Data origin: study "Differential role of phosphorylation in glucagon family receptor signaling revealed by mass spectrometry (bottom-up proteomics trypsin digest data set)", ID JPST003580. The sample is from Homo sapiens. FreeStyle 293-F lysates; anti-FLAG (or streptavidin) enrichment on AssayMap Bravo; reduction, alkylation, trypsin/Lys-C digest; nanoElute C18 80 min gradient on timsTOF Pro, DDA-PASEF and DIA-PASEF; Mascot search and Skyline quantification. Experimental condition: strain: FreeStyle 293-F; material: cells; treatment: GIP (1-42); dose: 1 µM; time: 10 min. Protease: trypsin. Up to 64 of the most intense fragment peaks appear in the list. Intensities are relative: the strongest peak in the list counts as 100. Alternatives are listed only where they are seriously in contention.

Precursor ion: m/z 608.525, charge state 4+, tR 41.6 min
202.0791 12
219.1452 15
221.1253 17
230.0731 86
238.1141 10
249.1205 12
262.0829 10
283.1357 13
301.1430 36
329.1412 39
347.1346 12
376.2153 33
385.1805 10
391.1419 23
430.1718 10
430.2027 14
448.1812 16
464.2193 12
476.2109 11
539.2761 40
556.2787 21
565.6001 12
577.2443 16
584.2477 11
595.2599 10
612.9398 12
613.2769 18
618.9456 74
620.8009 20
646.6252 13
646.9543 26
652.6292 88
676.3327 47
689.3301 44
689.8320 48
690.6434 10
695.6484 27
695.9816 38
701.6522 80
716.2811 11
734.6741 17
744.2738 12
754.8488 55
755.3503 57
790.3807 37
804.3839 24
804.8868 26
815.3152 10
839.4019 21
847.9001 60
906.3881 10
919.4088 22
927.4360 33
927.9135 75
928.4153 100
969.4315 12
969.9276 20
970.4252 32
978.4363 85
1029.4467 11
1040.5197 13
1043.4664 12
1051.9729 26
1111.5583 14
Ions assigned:
mz,ion
376.2153,y(3) +TQK
539.2761,y(4) +Y
676.3327,y(5) +H
790.3807,y(6) +N
927.4360,y(7) +H
464.2193,y(7)^2+
1040.5197,y(8) +L
1111.5583,y(9) +A
556.2787,y(9)^2+
620.8009,y(10)^2+ +E
689.3301,y(11)^2+ +H
754.8488,y(12)^2+ +M
804.3839,y(13)^2+ +V
847.9001,y(14)^2+ +S
565.6001,y(14)^3+
927.9135,y(15)^2+ +C(+57.02)
618.9456,y(15)^3+
978.4363,y(16)^2+ +T
652.6292,y(16)^3+
1051.9729,y(17)^2+ +F
701.6522,y(17)^3+
734.6741,y(18)^3+ +V
230.0731,b(2) +(+57.02)-GD
329.1412,b(3) +V
476.2109,b(4) +F
919.4088,y(15)-17^2+
969.4315,y(16)-18^2+
969.9276,y(16)-17^2+
1043.4664,y(17)-17^2+
202.0791,a(2)
301.1430,a(3)
221.1253,internal-FT-28
249.1205,internal-FT
262.0829,internal-TC(+57.02)
347.1346,internal-C(+57.02)SV
448.1812,internal-TC(+57.02)SV
689.8320,y(11)^2+ iso1
755.3503,y(12)^2+ iso1
804.8868,y(13)^2+ iso1
928.4153,y(15)^2+ iso1
970.4252,y(16)-17^2+ iso1
Shortlist: {"(+57.02)-GDVFTC(+57.02)SVMHEALHNHYTQK": "50%", "GD(+57.02)VFTC(+57.02)SVMHEALHNHYTQK": "25%"}
Measured neutral mass: 2430.071 Da